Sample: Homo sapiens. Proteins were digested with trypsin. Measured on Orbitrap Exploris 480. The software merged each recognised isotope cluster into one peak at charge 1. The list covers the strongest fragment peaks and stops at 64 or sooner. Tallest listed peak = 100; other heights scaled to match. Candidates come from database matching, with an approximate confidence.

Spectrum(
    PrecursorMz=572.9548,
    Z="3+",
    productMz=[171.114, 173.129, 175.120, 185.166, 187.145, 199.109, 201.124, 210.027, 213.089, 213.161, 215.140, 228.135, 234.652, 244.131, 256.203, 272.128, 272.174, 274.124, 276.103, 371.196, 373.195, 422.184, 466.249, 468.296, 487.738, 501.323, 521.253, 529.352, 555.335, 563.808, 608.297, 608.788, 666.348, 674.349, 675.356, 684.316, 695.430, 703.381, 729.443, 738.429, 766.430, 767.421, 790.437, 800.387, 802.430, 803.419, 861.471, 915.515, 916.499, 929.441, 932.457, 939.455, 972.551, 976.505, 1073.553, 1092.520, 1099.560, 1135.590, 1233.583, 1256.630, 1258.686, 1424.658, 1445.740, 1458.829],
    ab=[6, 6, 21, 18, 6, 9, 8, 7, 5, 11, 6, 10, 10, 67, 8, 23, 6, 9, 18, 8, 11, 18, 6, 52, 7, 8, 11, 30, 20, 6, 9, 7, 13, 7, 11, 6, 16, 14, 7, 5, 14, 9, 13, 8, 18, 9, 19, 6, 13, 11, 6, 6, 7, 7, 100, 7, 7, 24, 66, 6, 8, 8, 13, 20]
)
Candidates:
1) [+57.0215]-DVVIC[+57.0215]PDASLEDAKK (55%)
2) D[+57.0215]VVIC[+57.0215]PDASLEDAKK (15%)
Observed mass: 1715.843 Da
Peak assignments for the first candidate: y(7) (790.437), y(8) (861.471), y(9) (976.505), y(10) (1073.553), y(11) (1233.583), y(13) (1445.740), b(2) (272.128), b(3) (371.196), y(11)-H2O^2 (608.297), y(11)-NH3^2 (608.788), b(13)-H2O (1424.658), a(2) (244.131), internal-VIC[+57.0215] (373.195)